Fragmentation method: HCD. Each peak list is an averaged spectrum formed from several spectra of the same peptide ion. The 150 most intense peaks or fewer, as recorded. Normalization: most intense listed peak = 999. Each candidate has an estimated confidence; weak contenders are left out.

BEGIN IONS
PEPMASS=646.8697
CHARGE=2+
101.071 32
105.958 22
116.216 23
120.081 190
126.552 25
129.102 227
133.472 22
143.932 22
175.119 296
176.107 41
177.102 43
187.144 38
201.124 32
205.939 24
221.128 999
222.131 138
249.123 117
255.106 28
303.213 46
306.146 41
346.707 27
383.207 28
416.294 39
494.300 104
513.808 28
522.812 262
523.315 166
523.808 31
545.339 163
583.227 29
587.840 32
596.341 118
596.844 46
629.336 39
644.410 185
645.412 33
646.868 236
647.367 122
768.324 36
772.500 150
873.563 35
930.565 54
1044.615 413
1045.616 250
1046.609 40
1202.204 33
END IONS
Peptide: TFGGGTKVEIKR
Reliability: firm, 99%
PTMs: none
Explained intensity: 84%
Backbone bonds with an ion: 10 of 11
Matched peaks:
* 175.119 = y1
* 303.213 = y2
* 416.294 = y3
* 545.339 = y4
* 644.410 = y5
* 772.500 = y6
* 930.565 = y8
* 494.300 = y9^2
* 1044.615 = y10
* 522.812 = y10^2
* 596.341 = y11^2
* 249.123 = b2
* 306.146 = b3
* 513.808 = y10-H2O^2
* 587.840 = y11-NH3^2
* 221.128 = a2
* 646.868 = prec^2
* 120.081 = imm(F)
* 222.131 = a2 M+1
* 523.315 = y10^2 M+1
* 523.808 = y10^2 M+2
* 596.844 = y11^2 M+1
* 645.412 = y5 M+1
* 647.367 = prec^2 M+1
* 1045.616 = y10 M+1
* 1046.609 = y10 M+2